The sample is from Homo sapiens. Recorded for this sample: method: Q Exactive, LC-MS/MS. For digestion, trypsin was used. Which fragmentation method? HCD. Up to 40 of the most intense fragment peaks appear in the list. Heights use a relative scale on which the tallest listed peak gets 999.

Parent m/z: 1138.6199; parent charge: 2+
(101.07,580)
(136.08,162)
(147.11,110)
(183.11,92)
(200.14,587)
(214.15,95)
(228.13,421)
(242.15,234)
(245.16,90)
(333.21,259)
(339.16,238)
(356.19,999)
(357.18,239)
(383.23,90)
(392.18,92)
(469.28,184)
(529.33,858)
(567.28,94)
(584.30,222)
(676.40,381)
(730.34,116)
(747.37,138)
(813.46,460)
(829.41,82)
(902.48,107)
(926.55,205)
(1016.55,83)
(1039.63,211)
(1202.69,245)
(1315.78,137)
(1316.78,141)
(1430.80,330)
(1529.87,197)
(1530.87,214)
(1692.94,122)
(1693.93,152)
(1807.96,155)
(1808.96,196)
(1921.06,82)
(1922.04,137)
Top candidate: NLQLDYVDLYLIHFPVSVK (99%)
Chemical formula: C109H166N24O29; Calculated mass: 2275.2253 Da; Precursor error: -0.0 ppm; Cleavages seen: 15 of 18; Neutral mass: 2275.225 Da
Assigned peaks: 101.07 [imm(Q)] | 136.08 [imm(Y)] | 147.11 [y1] | 200.14 [a2] | 214.15 [internal LQ-CO] | 228.13 [b2] | 242.15 [internal LQ] | 333.21 [y3] | 339.16 [b3-NH3] | 356.19 [b3] | 383.23 [internal PVSV] | 392.18 [internal LDY] | 469.28 [b4] | 529.33 [y5] | 567.28 [b5-NH3] | 584.30 [b5] | 676.40 [y6] | 730.34 [b6-NH3] | 747.37 [b6] | 813.46 [y7] | 829.41 [b7-NH3] | 926.55 [y8] | 1016.55 [y17-NH3++] | 1039.63 [y9] | 1202.69 [y10] | 1315.78 [y11] | 1316.78 [y11 13C] | 1430.80 [y12] | 1529.87 [y13] | 1530.87 [y13 13C] | 1692.94 [y14] | 1693.93 [y14 13C] | 1807.96 [y15] | 1808.96 [y15 13C] | 1921.06 [y16]